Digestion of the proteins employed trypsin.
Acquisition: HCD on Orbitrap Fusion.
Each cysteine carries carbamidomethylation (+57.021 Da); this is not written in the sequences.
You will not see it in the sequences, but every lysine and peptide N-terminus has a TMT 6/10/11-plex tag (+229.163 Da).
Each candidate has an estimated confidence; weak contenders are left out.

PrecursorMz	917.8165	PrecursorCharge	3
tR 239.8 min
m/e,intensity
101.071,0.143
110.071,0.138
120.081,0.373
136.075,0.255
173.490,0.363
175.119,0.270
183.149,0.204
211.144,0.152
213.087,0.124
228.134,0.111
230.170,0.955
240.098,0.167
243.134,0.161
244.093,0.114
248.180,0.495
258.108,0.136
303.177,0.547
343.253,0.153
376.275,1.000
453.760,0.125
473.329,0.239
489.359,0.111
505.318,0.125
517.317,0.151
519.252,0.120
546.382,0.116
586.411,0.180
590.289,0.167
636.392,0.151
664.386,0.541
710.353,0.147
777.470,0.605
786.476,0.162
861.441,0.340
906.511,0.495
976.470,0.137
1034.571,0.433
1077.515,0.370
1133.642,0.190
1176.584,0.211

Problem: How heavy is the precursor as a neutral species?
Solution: Mass (neutral) 2750.428 Da, computed as (m/z − 1.00728) × 3.

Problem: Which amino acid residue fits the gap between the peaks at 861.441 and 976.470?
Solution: The peaks are 115.029 apart, matching aspartate (D) with residue mass 115.027.

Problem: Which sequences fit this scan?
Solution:
1) LSSFLEQVQGSGLVTDGTLATDQR, confident, 99%

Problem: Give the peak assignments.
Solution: 175.12: y1 +R, 303.18: y2 +Q, 519.25: y4 +TD, 590.29: y5 +A, 861.44: y8 +GTL, 976.47: y9 +D, 1077.52: y10 +T, 1176.58: y11 +V, 343.25: b1 +L, 517.32: b3 +SS, 664.39: b4 +F, 777.47: b5 +L, 906.51: b6 +E, 1034.57: b7 +Q, 1133.64: b8 +V, 636.39: a4, 228.13: internal-QV, 240.10: internal-EQ-H2O, 243.13: internal-LE, 244.09: internal-DQ, 258.11: internal-EQ, 101.07: imm Q, 120.08: imm F, 230.17: whole tag

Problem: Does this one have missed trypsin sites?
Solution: Zero.

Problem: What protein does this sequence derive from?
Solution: D-2-hydroxyglutarate dehydrogenase, mitochondrial (D2HGDH, A0A8D0W726), residues 422 to 445 (shared; other genes: 9).

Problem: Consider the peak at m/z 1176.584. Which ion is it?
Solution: That's y11 at m/z 1176.584, in other words the last 11 residues (VTDGTLATDQR), charge 1+.

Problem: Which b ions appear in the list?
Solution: b1, b3, b4, b5, b6, b7 and b8.